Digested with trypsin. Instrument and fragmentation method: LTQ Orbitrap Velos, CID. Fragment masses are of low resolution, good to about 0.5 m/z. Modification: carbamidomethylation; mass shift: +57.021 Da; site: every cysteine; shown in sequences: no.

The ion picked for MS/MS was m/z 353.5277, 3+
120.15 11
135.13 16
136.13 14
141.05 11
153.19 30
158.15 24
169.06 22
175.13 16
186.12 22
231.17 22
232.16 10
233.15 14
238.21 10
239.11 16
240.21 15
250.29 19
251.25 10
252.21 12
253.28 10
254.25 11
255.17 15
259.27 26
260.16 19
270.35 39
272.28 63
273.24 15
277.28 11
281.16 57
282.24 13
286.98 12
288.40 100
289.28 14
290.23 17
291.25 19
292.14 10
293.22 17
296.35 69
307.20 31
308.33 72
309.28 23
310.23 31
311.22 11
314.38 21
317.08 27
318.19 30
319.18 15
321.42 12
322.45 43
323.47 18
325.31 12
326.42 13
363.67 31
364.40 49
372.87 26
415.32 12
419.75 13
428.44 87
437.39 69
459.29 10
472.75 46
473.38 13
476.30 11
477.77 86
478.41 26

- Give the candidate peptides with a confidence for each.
  NAEQHNLVK(+6)
P(correct): 99%
Competing matches: nothing close

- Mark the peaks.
  153.19 y(1); 186.12 b(2); 252.21 y(2); 372.87 y(6)^2; 437.39 y(7)^2; 472.75 y(8)^2

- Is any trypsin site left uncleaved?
  There are none.

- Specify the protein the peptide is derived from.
  Small ribosomal subunit protein uS10 (RPS20, P38701), residues 44 to 52.

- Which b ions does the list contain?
  b2.

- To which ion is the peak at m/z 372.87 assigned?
  The peak at m/z 372.87 is y(6)^2: the last 6 residues (QHNLVK), charge 2+.